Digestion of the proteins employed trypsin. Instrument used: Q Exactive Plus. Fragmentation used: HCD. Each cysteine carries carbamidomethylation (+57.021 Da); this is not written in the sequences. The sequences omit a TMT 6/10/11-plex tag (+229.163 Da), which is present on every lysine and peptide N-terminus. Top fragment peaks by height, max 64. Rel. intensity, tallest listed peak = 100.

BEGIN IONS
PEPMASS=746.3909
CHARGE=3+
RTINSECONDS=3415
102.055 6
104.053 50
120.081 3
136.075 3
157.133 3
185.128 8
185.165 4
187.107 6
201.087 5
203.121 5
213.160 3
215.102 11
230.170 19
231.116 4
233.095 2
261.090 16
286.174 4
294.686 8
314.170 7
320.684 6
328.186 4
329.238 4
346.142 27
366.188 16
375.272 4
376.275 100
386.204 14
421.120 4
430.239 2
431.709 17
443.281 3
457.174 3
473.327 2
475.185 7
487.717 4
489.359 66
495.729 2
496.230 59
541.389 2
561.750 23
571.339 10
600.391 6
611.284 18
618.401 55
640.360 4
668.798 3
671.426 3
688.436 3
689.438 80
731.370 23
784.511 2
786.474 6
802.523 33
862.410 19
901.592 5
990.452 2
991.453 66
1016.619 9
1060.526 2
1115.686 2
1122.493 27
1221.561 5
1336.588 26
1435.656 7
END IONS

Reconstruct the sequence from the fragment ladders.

For precursor m/z 746.3909 and charge 3+: neutral mass 2236.151 Da.

The y ladder begins at 19.018 (water plus a proton) and is read from the C-terminus:
y1 376.275: +357.257 = K(+229.16)
y2 489.359: +113.084 = L/I
y3 618.401: +129.042 = E
y4 689.438: +71.037 = A
y5 802.523: +113.085 = L/I
y6 901.592: +99.069 = V
y7 1016.619: +115.027 = D
y8 1115.686: +99.067 = V
Going from the last y ion to the whole peptide (MH+): 1121.47 = a gap, not read here

We read the b series from the N-terminus, starting from a proton (1.007):
b1 329.238: +328.231 = V with the terminal +229.16
b2 443.281: +114.043 = N
b3 571.339: +128.058 = Q
b4 731.370: +160.031 = C(+57.02)
b5 862.410: +131.040 = M
b6 991.453: +129.043 = E
b7 1122.493: +131.040 = M
b8 1221.561: +99.068 = V
b9 1336.588: +115.027 = D
b10 1435.656: +99.068 = V

Sequence matched: VNQCMEMVDVIAELK (theoretical mass 2236.167 Da). The mass differences alone cannot distinguish L from I.

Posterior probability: 90%
Assignments: y(1) 376.275 | y(4) 689.438 | b(6) 991.453 | y(2) 489.359 | y(3) 618.401 | imm. M 104.053 | y(5) 802.523 | b(7) 1122.493 | int(MVD) 346.142 | b(9) 1336.588 | b(4) 731.370 | b(5) 862.410 | tag ion 230.170 | int(ME) 261.090 | int(VD) 215.102 | b(3) 571.339 | y(7) 1016.619 | int(IA) 185.128 | int(EMVD) 475.185 | int(VDV) 314.170 | b(10) 1435.656 | y(3)-H2O 600.391 | int(VD-CO) 187.107 | imm. E 102.055 | int(MV-CO) 203.121 | int(AE) 201.087 | y(6) 901.592 | b(8) 1221.561 | b(1) 329.238 | int(MV) 231.116 | int(CME) 421.120 | int(DVI) 328.186 | int(VI-CO) 185.165 | b(2) 443.281 | y(4)-H2O 671.426 | int(IA-CO) 157.133 | int(VI) 213.160 | int(ME-CO) 233.095 | y(8) 1115.686 | y(5)-H2O 784.511